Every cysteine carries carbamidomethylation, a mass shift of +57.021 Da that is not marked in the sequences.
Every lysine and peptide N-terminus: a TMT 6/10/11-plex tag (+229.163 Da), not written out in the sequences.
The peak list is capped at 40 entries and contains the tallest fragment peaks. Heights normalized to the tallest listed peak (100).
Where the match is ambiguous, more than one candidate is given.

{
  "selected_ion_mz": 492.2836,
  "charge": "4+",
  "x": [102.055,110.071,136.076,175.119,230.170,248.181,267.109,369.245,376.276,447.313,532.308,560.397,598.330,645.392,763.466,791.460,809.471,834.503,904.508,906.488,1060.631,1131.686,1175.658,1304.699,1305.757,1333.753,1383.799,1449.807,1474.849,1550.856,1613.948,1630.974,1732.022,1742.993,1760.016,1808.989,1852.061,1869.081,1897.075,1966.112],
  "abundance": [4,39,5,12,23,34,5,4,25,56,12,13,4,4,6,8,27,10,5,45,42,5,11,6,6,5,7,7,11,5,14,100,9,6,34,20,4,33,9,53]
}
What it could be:
1) RYLESLGEEQRK [0.90]
Modifications: only the fixed ones
Calculated monoisotopic mass: 1965.1049 Da
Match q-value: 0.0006
From protein: Nucleobindin-1 (NUCB1, Q02818)
Protein's organism: Homo sapiens
Observed mass: 1965.105 Da
What each peak is: imm. E = 102.055, imm. Y = 136.076, intact tag = 230.170, y1 = 376.276, b2-NH3 = 532.308, b3-NH3 = 645.392, a4 = 763.466, b4 = 791.460, y8 = 1175.658, y9 = 1304.699, prec = 1966.112

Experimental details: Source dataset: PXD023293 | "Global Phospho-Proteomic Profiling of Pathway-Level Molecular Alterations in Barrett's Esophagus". This one is from Homo sapiens. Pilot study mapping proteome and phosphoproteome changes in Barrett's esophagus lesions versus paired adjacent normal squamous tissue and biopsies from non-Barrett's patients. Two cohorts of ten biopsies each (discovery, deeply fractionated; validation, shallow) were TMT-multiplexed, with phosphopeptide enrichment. Experimental condition: material: esophageal biopsy; multiplexed: Barrett's esophagus, paired adjacent normal and non-Barrett's control biopsies. Protein digestion was performed with trypsin. Instrument = Q Exactive HF-X. The software merged each recognised isotope cluster into one peak at charge 1.